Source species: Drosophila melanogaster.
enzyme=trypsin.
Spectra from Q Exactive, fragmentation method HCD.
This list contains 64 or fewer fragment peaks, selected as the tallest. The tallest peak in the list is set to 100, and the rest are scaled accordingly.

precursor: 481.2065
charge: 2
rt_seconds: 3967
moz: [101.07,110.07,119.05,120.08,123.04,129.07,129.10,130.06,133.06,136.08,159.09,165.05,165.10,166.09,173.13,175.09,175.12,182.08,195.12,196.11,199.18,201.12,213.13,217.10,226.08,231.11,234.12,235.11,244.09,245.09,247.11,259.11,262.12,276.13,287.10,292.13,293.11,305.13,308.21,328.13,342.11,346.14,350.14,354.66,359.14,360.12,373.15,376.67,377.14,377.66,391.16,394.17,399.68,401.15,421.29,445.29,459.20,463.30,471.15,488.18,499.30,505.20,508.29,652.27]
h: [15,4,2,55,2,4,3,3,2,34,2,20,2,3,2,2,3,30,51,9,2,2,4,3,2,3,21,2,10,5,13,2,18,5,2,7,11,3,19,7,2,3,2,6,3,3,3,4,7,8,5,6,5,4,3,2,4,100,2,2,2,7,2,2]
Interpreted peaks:
182.08 → y1 +Y
262.12 → b2 +NF
377.14 → b3 +D
505.20 → b4 +Q
652.27 → b5 +F
292.13 → y2-18
293.11 → y2-17
245.09 → b2-17
359.14 → b3-18
360.12 → b3-17
488.18 → b4-17
234.12 → a2
391.16 → internal FDQ
101.07 → Q immonium
120.08 → F immonium
136.08 → Y immonium
Best candidate: NFDQFQY
Confidence: 0.95
Mods: none
Formula: C45H56N10O14
Precursor error: +0.7 ppm
Backbone bonds with an ion: 5 of 6
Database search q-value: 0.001
Precursor neutral mass: 960.398 Da
Residues whose order the peaks leave open: N1-F2